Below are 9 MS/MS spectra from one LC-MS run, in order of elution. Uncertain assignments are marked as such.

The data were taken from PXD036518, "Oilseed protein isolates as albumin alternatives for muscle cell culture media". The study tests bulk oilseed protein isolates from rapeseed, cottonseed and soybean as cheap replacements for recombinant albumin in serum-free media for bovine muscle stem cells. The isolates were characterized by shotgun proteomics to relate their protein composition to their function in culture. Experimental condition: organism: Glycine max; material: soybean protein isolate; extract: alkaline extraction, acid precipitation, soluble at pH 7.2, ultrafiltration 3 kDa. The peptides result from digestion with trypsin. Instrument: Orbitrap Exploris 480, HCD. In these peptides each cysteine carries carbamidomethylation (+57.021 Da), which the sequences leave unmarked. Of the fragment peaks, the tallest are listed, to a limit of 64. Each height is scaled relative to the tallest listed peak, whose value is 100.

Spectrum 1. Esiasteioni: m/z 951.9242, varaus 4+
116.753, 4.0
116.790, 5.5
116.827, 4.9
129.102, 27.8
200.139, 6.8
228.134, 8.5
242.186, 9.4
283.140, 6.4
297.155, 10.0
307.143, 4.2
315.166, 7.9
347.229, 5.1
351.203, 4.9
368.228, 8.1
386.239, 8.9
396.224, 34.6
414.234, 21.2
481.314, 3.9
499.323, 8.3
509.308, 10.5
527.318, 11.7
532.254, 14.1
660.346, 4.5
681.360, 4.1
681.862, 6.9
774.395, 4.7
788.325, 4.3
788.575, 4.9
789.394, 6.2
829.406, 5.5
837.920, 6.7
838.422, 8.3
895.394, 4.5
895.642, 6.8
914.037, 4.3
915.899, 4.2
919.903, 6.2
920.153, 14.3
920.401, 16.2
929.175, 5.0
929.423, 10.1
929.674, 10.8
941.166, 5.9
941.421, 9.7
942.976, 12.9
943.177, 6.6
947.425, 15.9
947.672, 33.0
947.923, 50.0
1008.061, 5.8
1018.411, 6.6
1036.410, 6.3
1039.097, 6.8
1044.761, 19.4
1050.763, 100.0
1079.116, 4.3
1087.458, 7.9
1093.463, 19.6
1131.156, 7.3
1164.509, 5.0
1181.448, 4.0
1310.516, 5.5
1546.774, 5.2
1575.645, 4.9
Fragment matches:
y2 307.143
y4 532.254
y5 660.346
y6 789.394
y21^3+ 914.037
y24^3+ 1018.411
y25^2+ 1575.645
y25^3+ 1050.763
y26^3+ 1093.463
y27^3+ 1131.156
b3 228.134
b4 315.166
b5 414.234
b6 527.318
y1-18 129.102
b4-18 297.155
b5-18 396.224
b6-18 509.308
a3 200.139
a5 386.239
a6 499.323
precursor-18^4+ 947.425
precursor-17^4+ 947.672
IK internal 242.186
precursor-17^4+ iso1 947.923
Peptide call: GGLSVIKPPTDEQQQRPQEEEEEEEDEKPQCK, carrying a calcium ion in place of two protons (+37.947 Da) at an undetermined site (tentative, 40%) / something unlisted (tentative, 60%)

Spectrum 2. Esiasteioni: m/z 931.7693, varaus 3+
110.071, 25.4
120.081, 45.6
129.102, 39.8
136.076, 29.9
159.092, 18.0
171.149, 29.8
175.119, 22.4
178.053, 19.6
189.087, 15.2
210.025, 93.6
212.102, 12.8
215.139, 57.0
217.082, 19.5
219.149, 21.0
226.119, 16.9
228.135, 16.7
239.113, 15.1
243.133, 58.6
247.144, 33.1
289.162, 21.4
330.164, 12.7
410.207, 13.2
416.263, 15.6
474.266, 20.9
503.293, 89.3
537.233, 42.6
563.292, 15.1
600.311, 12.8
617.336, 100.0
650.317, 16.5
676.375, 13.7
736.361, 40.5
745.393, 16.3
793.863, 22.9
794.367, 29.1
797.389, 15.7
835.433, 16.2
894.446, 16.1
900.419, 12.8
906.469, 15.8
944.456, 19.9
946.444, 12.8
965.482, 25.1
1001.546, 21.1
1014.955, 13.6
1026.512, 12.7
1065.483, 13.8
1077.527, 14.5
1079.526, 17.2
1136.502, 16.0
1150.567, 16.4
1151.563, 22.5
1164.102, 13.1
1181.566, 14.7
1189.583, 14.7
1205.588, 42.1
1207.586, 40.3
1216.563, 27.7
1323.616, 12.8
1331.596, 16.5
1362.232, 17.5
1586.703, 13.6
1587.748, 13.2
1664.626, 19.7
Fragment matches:
y4 537.233
y5 650.317
y6 797.389
y7 944.456
y10 1216.563
y11 1331.596
y14 1586.703
y14^2+ 793.863
b2 239.113
b6 563.292
b7 676.375
b9 894.446
b10 965.482
b11 1079.526
b12 1150.567
b13 1207.586
y1-18 129.102
b8-18 745.393
b13-18 1189.583
GPG internal 212.102
AGP internal 226.119
H immonium 110.071
F immonium 120.081
y14^2+ iso1 794.367
b12 iso1 1151.563
Peptide call: HTGPGILSMANAGPGTN(+0.98)GSQFFICTEK (firm, 98%)
Calculated monoisotopic mass: 2792.2898 Da

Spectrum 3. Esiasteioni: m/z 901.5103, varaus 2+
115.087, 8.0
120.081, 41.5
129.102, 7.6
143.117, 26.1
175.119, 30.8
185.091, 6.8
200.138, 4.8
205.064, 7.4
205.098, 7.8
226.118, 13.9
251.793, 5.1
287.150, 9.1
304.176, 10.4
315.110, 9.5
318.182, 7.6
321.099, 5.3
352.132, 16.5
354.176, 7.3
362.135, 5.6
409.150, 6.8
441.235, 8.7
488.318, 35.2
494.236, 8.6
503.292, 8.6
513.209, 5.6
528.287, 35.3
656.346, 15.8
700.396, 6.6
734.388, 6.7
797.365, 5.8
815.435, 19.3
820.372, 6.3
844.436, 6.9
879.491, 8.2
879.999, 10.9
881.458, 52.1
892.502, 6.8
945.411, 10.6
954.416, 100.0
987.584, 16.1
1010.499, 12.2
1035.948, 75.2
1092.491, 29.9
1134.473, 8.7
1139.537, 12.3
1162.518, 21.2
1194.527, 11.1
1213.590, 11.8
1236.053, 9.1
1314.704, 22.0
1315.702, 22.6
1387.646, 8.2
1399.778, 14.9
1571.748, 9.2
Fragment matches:
y1 175.119
y4 488.318
y9 987.584
y13 1399.778
y13^2+ 700.396
b2 304.176
b7 815.435
b12 1314.704
b2-17 287.150
precursor-18^2+ 892.502
F immonium 120.081
b12 iso1 1315.702
Peptide call: FRVPTVDVSVVDLTVR (fair, 80%) / something unlisted (speculative, 20%)

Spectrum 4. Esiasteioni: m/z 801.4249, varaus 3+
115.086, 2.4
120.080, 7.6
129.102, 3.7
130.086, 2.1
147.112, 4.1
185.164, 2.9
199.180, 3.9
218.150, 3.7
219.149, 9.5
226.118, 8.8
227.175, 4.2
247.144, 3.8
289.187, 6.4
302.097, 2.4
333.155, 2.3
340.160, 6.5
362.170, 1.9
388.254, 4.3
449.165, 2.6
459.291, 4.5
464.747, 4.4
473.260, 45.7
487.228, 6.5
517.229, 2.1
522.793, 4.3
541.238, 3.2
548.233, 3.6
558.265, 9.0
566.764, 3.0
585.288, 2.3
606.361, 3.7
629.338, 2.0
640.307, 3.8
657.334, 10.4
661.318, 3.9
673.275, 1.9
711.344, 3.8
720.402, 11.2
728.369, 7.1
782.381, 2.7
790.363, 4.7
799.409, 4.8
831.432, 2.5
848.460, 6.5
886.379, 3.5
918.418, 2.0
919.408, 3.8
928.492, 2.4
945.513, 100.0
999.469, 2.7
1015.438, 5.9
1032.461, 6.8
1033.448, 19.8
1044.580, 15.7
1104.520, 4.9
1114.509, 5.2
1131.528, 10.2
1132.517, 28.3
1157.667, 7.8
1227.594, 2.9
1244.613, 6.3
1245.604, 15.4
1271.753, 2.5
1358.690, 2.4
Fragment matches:
y1 147.112
y2 218.150
y3 289.187
y4 388.254
y5 459.291
y6 606.361
y7 720.402
y8 848.460
y9 945.513
y9^2+ 473.260
y10 1044.580
y10^2+ 522.793
y11 1157.667
b2 247.144
b3 362.170
b5 548.233
b6 661.318
b7 790.363
b8 919.408
b10 1033.448
b11 1132.517
b12 1245.604
b13 1358.690
y1-18 129.102
y1-17 130.086
y8-17 831.432
y9-17 928.492
y9-17^2+ 464.747
b10-18 1015.438
b11-18 1114.509
b12-18 1227.594
a2 219.149
a11 1104.520
LI-28 internal 199.180
PQ internal 226.118
LI internal 227.175
DGE internal 302.097
NFA internal 333.155
PQN internal 340.160
FDGE internal 449.165
PQNF internal 487.228
PQNFA internal 558.265
PQNFAV internal 657.334
F immonium 120.080
Peptide call: VFDGELQ(+0.98)EGGVLIVPQNFAVAAK (firm, 98%)
Calculated monoisotopic mass: 2401.2529 Da

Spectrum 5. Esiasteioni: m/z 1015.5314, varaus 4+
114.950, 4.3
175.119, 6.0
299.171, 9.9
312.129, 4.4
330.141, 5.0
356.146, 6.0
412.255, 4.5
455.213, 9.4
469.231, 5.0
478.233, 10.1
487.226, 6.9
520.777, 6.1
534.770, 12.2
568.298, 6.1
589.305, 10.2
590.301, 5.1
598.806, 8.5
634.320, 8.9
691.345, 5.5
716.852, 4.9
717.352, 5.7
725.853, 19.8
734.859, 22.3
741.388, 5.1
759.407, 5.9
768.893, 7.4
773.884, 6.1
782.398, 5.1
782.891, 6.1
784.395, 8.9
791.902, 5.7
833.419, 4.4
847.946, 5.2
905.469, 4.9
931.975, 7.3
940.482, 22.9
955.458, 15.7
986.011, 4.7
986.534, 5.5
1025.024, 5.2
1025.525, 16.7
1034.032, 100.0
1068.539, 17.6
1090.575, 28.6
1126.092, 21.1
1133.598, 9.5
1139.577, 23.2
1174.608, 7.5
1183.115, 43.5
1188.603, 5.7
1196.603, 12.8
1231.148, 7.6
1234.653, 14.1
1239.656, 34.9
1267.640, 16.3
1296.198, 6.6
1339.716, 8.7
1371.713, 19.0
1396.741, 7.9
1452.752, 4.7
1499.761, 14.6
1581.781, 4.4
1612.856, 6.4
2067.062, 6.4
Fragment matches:
y1 175.119
y5 589.305
y6 759.407
y8 986.534
y9 1133.598
y10 1234.653
y11 1371.713
y12 1499.761
y13 1612.856
y17 2067.062
y17^2+ 1034.032
y18^2+ 1090.575
y19^2+ 1126.092
y20^2+ 1183.115
y21^2+ 1239.656
y22^2+ 1296.198
y23^2+ 1339.716
y24^2+ 1396.741
b4 487.226
b7 784.395
b9 955.458
b9^2+ 478.233
b10 1068.539
b10^2+ 534.770
b11 1139.577
b12 1196.603
b12^2+ 598.806
b13 1267.640
b13^2+ 634.320
b14^2+ 691.345
b15^2+ 734.859
b16 1581.781
b17^2+ 847.946
b19^2+ 940.482
y17-18^2+ 1025.024
y17-17^2+ 1025.525
y21-17^2+ 1231.148
b9-18^2+ 469.231
b15-18^2+ 725.853
b16-18^2+ 782.398
b16-17^2+ 782.891
b19-17^2+ 931.975
NLA internal 299.171
GANS internal 330.141
PEE internal 356.146
LLNA internal 412.255
PEEV internal 455.213
PEEVI internal 568.298
Peptide call: TNDRPSIGNLAGANSLLNALPEEVIQHTFNLK(+42.01)SQQAR (good, 90%)
Calculated monoisotopic mass: 4058.0934 Da

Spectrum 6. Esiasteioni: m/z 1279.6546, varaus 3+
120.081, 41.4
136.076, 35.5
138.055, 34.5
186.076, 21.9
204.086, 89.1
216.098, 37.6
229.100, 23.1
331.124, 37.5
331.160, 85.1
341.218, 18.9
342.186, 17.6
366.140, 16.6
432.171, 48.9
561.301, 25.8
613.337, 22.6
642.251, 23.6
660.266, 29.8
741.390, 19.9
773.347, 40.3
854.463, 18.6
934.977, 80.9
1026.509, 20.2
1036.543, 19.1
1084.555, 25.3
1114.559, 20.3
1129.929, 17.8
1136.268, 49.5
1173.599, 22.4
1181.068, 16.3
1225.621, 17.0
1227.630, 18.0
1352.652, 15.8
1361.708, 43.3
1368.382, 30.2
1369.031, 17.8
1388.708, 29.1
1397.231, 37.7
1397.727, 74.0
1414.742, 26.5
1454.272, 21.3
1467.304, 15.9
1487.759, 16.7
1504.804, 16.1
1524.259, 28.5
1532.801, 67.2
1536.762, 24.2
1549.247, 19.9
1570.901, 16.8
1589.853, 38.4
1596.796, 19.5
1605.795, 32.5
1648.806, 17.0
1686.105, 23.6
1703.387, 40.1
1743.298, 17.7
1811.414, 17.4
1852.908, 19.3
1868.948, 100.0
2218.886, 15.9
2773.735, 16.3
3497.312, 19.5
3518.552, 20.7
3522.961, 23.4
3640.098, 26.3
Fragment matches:
y5 561.301
y9 1036.543
y10 1173.599
y12 1414.742
y16 1868.948
y16^2+ 934.977
y25^2+ 1361.708
y26^2+ 1397.231
y29^2+ 1532.801
y32^2+ 1703.387
y34^2+ 1811.414
b2 216.098
b3 331.124
b4 432.171
b6 660.266
b7 773.347
y12-17 1397.727
y26-17^2+ 1388.708
b6-18 642.251
PM internal 229.100
LLN internal 341.218
PMI internal 342.186
PMIGTL internal 613.337
F immonium 120.081
Peptide call: TNDTPMIGTLAGANSLLNALPEEVIQHTFNLKSQQA (good, 90%)
Calculated monoisotopic mass: 3835.9415 Da

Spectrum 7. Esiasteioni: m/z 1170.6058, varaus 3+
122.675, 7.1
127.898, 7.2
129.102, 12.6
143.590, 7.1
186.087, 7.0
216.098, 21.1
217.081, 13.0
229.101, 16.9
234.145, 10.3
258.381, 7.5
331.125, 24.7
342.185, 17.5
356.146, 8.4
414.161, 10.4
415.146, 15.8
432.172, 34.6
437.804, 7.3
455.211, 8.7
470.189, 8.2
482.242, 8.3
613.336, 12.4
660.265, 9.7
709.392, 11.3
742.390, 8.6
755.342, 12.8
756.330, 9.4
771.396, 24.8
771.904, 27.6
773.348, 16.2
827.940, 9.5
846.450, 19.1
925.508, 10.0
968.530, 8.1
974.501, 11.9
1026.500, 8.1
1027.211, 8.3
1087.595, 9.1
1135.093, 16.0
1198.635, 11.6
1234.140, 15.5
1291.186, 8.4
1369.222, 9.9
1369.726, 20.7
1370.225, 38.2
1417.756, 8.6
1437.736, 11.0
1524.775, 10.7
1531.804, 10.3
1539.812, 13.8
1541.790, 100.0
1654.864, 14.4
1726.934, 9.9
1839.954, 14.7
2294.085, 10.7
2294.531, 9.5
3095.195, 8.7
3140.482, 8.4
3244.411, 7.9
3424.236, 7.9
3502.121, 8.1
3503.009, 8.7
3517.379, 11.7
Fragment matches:
y2 234.145
y6 709.392
y7 846.450
y8 974.501
y9 1087.595
y13 1541.790
y13^2+ 771.396
y14 1654.864
y14^2+ 827.940
y16 1839.954
y26^2+ 1369.222
y29^2+ 1539.812
b2 216.098
b3 331.125
b4 432.172
b6 660.265
b7 773.348
y13-17 1524.775
b4-18 414.161
b4-17 415.146
b7-18 755.342
b7-17 756.330
b10-18 1026.500
AN internal 186.087
DT internal 217.081
PM internal 229.101
PMI internal 342.185
PEE internal 356.146
PEEV internal 455.211
PMIGTL internal 613.336
y13^2+ iso1 771.904
y26^2+ iso1 1369.726
y26^2+ iso2 1370.225
Peptide call: TNDTPMIGTLAGANSLLNALPEEVIQHTFNLKS (good, 90%)
Calculated monoisotopic mass: 3508.7872 Da

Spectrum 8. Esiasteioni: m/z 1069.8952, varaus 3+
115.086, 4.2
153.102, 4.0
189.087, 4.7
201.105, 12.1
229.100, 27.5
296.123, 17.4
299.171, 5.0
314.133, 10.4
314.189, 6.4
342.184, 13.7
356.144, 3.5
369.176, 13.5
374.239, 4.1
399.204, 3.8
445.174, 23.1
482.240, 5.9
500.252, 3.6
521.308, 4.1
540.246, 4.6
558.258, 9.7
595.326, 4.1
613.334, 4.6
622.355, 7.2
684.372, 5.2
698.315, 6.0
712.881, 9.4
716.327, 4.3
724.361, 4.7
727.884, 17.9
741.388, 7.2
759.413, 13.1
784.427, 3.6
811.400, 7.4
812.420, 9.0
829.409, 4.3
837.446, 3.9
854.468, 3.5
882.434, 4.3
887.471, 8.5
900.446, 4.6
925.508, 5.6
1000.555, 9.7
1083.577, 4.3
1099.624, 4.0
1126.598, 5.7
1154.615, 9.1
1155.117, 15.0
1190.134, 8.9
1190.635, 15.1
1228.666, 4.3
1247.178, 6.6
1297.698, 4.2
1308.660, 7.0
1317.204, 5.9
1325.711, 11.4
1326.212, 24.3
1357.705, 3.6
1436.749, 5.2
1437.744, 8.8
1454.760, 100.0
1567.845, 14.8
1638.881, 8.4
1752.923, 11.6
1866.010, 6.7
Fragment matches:
y3 374.239
y4 521.308
y5 622.355
y6 759.413
y7 887.471
y8 1000.555
y9 1099.624
y10 1228.666
y11 1357.705
y12 1454.760
y12^2+ 727.884
y13 1567.845
y13^2+ 784.427
y14 1638.881
y15 1752.923
y16 1866.010
y21^2+ 1154.615
y22^2+ 1190.134
y25^2+ 1325.711
b3 314.133
b4 445.174
b5 558.258
b7 716.327
b8 829.409
b9 900.446
y12-18 1436.749
y25-17^2+ 1317.204
b3-18 296.123
b5-18 540.246
b7-18 698.315
b8-18 811.400
b9-18 882.434
b15-18 1437.744
a2 189.087
PM-28 internal 201.105
PM internal 229.100
LNA internal 299.171
PMI internal 342.184
PEE internal 356.144
PMIG internal 399.204
PMIGT internal 500.252
PMIGTL internal 613.334
y21^2+ iso1 1155.117
y22^2+ iso1 1190.635
y25^2+ iso1 1326.212
Peptide call: DTPMIGTLAGANSLLNALPEEVIQHTFNLK (firm, 99%)
Calculated monoisotopic mass: 3206.6645 Da

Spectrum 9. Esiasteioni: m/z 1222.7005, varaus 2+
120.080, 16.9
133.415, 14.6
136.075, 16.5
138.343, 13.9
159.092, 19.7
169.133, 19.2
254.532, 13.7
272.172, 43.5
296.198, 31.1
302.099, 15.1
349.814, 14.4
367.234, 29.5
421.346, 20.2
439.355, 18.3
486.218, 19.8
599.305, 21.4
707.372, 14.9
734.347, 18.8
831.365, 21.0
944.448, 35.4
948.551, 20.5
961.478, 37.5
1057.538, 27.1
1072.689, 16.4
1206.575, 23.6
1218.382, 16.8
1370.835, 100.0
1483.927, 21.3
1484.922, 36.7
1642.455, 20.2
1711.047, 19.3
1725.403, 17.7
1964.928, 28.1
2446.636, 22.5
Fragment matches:
y9 948.551
y13 1370.835
y14 1483.927
y16 1711.047
b7 734.347
b9 961.478
b8-17 831.365
b9-17 944.448
b10-17 1057.538
F immonium 120.080
Y immonium 136.075
y14 iso1 1484.922
Peptide call: TGNNAYLNLIPLLVGNVGLIFTK (tentative, 60%) / something unlisted (tentative, 40%)